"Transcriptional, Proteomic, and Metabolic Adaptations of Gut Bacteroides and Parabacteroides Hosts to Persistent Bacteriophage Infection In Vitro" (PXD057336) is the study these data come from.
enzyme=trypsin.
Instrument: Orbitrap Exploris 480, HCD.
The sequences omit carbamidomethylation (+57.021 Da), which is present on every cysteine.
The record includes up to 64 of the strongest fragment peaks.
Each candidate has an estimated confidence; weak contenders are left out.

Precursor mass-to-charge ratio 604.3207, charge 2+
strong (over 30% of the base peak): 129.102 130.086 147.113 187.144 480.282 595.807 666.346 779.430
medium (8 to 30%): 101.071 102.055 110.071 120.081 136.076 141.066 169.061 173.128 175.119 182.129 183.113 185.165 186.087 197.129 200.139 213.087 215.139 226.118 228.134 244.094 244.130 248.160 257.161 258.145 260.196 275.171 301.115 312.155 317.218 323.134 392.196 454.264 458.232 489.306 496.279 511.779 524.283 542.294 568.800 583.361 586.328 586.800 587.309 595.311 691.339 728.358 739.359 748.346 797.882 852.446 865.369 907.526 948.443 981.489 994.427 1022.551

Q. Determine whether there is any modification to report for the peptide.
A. No modifications to list.

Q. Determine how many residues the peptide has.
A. 11 residues.

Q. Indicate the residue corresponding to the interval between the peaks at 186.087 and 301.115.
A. Taking the difference yields 115.028, in agreement with aspartate (D), residue mass 115.027.

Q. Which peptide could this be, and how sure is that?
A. ANDKLADYGLK [0.99]

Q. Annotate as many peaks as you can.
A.
| m/z | ion |
|---|---|
| 147.113 | y1+ |
| 260.196 | y2+ |
| 317.218 | y3+ |
| 480.282 | y4+ |
| 595.311 | y5+ |
| 666.346 | y6+ |
| 779.430 | y7+ |
| 907.526 | y8+ |
| 454.264 | y8++ |
| 1022.551 | y9+ |
| 511.779 | y9++ |
| 568.800 | y10++ |
| 186.087 | b2+ |
| 301.115 | b3+ |
| 542.294 | b5+ |
| 728.358 | b7+ |
| 948.443 | b9+ |
| 129.102 | y1-H2O+ |
| 130.086 | y1-NH3+ |
| 169.061 | b2-NH3+ |
| 524.283 | b5-H2O+ |
| 595.807 | parent-NH3++ |
| 244.130 | DK internal |
| 136.076 | Imm-Y |

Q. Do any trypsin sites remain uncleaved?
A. 1 found, after K4.

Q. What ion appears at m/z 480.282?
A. m/z 480.282 = y4+; the last 4 residues (YGLK), charge 1+.

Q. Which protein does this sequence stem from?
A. DUF4988 domain-containing protein (DWX27_08200, A0A412P9Z9, Bacteroides intestinalis), residues 425 to 435 (other genes whose proteins hold it: 3).